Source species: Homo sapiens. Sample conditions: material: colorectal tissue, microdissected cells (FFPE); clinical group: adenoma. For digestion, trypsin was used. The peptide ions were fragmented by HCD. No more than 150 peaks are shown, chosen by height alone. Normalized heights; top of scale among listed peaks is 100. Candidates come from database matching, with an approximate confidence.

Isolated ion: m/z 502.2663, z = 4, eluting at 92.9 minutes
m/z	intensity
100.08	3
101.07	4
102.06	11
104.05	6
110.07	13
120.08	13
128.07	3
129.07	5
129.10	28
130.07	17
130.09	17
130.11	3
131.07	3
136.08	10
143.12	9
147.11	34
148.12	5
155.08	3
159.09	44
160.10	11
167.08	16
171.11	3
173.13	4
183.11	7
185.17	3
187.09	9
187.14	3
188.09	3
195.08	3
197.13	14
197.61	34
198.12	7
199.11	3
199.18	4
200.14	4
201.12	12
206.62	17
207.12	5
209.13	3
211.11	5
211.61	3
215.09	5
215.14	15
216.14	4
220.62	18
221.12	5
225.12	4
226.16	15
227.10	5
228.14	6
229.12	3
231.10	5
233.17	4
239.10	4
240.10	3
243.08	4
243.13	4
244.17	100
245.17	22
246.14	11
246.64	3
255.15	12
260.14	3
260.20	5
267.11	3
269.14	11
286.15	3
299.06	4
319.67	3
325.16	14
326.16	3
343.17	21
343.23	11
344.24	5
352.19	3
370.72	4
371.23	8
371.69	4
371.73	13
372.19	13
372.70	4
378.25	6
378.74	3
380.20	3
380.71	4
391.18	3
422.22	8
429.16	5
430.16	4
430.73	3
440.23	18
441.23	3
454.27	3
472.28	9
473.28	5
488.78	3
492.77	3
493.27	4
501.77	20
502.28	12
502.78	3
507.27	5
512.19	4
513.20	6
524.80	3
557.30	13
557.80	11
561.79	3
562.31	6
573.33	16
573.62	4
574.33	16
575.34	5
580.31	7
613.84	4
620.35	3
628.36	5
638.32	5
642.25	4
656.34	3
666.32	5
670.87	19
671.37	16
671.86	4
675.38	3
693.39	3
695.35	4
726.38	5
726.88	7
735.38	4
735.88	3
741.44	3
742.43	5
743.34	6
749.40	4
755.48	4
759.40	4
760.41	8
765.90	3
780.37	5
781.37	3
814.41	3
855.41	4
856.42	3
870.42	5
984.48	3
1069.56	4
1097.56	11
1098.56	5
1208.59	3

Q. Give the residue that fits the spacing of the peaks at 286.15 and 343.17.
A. Gap of 57.02 observed, consistent with residue mass 57.02 for glycine (G).

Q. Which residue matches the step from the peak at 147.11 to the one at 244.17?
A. The spacing comes out at 97.06. That corresponds to proline (P), residue mass 97.05.

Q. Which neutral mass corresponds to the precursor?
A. 2005.036 Da, found by subtracting 1.00728 from the m/z and multiplying the difference by 4.

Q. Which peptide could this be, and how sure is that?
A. ERGPPEGGLNEDERLLPK
Estimated probability: 0.99

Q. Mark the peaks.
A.
y1 +K: 147.11
y2 +P: 244.17
y6: 755.48
y6++: 378.25
y9++ +NED: 557.30
y10++ +L: 613.84
y12++ +GG: 670.87
y13++ +E: 735.38
b2 +ER: 286.15
b3 +G: 343.17
b4 +P: 440.23
b4++: 220.62
b5++ +P: 269.14
b6 +E: 666.32
b8 +GG: 780.37
y1-H2O: 129.10
y1-NH3: 130.09
y2-H2O: 226.16
y13-H2O++: 726.38
y13-NH3++: 726.88
b3-H2O: 325.16
b4-H2O: 422.22
b5-H2O++: 260.14
a1: 102.06
a6: 638.32
internal-GGL: 228.14
y1-H2O isotope: 130.11
y1 isotope: 148.12
b4++ isotope: 221.12
y2 isotope: 245.17
b3-H2O isotope: 326.16
y6++ isotope: 378.74
b4 isotope: 441.23
y9++ isotope: 557.80
y12++ isotope: 671.37
y12++ 2nd isotope: 671.86
y13++ isotope: 735.88
b8 isotope: 781.37

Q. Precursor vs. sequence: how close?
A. Using the theoretical m/z of 502.2630, one obtains an error of +6.6 ppm.